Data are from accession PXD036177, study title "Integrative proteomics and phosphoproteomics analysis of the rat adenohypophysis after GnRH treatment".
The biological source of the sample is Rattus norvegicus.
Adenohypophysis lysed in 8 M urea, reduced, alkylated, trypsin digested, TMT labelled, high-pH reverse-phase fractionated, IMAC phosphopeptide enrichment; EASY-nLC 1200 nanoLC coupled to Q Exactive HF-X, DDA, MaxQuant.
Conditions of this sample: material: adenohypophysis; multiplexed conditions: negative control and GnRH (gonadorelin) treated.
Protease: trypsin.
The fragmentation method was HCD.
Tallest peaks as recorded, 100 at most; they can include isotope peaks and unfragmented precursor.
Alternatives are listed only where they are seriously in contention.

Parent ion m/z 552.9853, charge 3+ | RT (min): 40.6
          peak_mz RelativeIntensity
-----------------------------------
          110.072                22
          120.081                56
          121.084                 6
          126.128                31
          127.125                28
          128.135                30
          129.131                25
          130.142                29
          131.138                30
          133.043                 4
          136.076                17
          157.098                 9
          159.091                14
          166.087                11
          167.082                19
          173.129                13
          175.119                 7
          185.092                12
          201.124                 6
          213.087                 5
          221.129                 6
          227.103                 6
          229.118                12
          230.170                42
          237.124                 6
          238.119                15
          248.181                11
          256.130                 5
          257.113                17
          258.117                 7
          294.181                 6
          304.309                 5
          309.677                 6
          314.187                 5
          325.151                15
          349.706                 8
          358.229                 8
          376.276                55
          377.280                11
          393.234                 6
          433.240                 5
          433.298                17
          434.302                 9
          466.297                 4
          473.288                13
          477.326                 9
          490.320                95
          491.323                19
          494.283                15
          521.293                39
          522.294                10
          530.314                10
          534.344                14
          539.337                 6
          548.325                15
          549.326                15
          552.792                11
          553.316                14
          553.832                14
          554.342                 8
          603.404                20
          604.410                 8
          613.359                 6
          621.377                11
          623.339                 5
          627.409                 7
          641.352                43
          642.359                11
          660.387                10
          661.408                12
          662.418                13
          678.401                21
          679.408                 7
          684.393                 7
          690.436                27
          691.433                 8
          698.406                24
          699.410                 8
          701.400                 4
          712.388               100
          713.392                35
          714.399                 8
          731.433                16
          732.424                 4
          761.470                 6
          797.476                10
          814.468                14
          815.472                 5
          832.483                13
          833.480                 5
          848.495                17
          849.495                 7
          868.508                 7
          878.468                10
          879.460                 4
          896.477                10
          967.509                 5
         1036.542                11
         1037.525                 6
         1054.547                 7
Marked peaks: 120.081: Imm-F | 121.084: Imm-F iso1 | 126.128: reporter ion | 127.125: reporter ion | 128.135: reporter ion | 129.131: reporter ion | 130.142: reporter ion | 131.138: reporter ion | 136.076: Imm-Y | 157.098: int PS-CO | 167.082: int PS-H2O | 173.129: int SL-CO | 185.092: int PS | 201.124: int SL | 230.170: intact tag | 238.119: int APS-H2O | 256.130: int APS | 376.276: y1 | 377.280: y1 iso1 | 393.234: b1 | 490.320: y2 | 491.323: y2 iso1 | 494.283: b2 | 603.404: y3 | 604.410: y3 iso1 | 613.359: a3 | 623.339: b3-H2O | 641.352: b3 | 642.359: b3 iso1 | 684.393: a4 | 690.436: y4 | 691.433: y4 iso1 | 712.388: b4 | 713.392: b4 iso1 | 714.399: b4 iso2 | 761.470: y5 | 878.468: b6-H2O | 896.477: b6 | 967.509: b7 | 1054.547: b8
Sequence: [+229.1629]-YTFAPSASLNK[+229.1629]
Estimated confidence: high
Precursor mass error: +3.1 ppm | Share of listed intensity explained: 58% | Protein match: PDZ and LIM domain protein 7 (Pdlim7, Q9Z1Z9) | Residues: 104-114 | Measured neutral mass: 1655.934 Da | Order not shown by the fragments: P5-S6